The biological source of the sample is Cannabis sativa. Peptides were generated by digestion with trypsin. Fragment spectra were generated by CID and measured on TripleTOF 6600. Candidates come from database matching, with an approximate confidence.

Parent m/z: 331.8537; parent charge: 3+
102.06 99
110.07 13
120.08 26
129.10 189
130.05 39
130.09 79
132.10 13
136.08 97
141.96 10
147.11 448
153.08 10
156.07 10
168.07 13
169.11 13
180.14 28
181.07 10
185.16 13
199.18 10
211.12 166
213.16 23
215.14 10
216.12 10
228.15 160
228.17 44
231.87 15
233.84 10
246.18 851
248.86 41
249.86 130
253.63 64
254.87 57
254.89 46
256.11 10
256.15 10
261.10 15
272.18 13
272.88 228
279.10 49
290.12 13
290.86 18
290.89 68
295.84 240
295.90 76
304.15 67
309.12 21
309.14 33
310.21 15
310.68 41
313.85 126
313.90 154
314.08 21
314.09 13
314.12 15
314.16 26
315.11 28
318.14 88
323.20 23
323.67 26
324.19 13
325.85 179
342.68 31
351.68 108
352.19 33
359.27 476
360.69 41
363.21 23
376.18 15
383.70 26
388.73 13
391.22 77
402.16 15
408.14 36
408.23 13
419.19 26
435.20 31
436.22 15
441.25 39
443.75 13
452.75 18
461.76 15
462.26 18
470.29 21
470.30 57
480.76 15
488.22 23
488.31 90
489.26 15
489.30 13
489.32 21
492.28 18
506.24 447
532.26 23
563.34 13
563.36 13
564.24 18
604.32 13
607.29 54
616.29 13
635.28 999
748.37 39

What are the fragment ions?
- immonium E, 102.06
- y1-H2O, 129.10
- y1-NH3, 130.09
- immonium Y, 136.08
- y1, 147.11
- y3++, 180.14
- b2-NH3, 211.12
- IV internal, 213.16
- b2, 228.15
- y2, 246.18
- b4++, 253.63
- YD internal, 279.10
- b5-H2O++, 309.14
- b5++, 318.14
- p-H2O+++, 325.85
- y3, 359.27
- a3, 363.21
- y6++, 383.70
- b3, 391.22
- RYD internal, 435.20
- y7-H2O++, 452.75
- y7++, 461.76
- y7++ isotope, 462.26
- y4-H2O, 470.30
- b4-H2O, 488.22
- y4, 488.31
- b4, 506.24
- a5, 607.29
- b5, 635.28
- b6, 748.37

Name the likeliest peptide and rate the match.
ARYDEIVK
Assignment confidence: confident